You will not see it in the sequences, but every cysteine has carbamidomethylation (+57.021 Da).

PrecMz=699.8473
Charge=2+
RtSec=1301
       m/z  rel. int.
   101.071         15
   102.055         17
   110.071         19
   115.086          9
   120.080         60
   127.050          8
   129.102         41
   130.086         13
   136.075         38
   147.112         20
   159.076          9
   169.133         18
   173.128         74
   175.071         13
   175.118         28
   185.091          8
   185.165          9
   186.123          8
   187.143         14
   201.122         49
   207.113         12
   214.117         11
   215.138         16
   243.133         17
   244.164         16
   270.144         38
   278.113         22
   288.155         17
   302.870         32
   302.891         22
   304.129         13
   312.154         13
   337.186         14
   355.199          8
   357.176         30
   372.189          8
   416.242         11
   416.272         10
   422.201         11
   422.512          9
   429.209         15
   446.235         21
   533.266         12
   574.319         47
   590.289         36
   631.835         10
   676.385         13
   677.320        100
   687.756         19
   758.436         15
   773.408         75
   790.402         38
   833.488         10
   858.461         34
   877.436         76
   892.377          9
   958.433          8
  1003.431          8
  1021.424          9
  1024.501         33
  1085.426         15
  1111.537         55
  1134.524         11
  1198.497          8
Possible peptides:
  SSLSFSLSGSPSSR, 0.99
Modifications: none
Formula: C58H95N17O23
Theoretical neutral mass: 1397.6787 Da
Mass error: +1.0 ppm
Intensity explained: 39%
Protein's organism: Mus musculus
Precursor neutral mass: 1397.680 Da
Peak labels:
  120.080 imm. F
  175.071 b2
  175.118 y1
  270.144 b3-H2O
  288.155 b3
  357.176 b4-H2O
  429.209 y4-NH3
  446.235 y4
  533.266 y5
  590.289 y6
  677.320 y7
  790.402 y8
  877.436 y9
  1024.501 y10
  1111.537 y11

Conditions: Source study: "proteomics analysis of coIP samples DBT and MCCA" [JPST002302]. The sample was prepared from Mus musculus. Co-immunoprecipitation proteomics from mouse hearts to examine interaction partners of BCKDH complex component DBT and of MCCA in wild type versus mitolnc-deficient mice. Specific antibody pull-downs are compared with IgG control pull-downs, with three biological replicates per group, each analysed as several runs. Enzyme: trypsin. Tandem mass spectra were obtained on Q Exactive by means of HCD fragmentation.